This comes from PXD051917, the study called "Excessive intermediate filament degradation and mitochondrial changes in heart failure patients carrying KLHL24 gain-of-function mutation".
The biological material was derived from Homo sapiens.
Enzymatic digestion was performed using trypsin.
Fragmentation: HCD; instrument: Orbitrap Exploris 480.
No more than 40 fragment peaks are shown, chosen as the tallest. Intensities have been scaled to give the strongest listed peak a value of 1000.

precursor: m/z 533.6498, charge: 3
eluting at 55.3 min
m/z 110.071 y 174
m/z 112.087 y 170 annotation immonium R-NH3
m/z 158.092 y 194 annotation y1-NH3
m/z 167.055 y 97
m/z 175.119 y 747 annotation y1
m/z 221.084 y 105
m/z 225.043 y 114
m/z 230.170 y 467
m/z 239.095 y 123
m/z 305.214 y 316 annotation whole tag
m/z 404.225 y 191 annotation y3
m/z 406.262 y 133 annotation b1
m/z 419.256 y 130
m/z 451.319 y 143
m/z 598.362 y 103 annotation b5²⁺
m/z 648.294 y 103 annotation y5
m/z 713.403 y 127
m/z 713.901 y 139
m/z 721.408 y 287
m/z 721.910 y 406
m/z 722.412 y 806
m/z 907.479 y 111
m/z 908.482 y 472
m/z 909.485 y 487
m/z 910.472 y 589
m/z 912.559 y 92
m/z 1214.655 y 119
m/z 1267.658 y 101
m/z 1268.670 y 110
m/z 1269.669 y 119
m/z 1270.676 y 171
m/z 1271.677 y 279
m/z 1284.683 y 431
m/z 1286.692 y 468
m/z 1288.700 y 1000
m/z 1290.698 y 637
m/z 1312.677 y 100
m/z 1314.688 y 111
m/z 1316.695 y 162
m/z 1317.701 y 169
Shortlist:
#1 (+304.21)-TLK(+304.21)DEQTR 90%
PTMs: a TMTpro tag on the N-terminus and a TMTpro tag on K3
Matched intensity: 18%
Cleavages seen: 4 of 7
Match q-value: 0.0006
Taxon: Homo sapiens
Precursor neutral mass: 1597.928 Da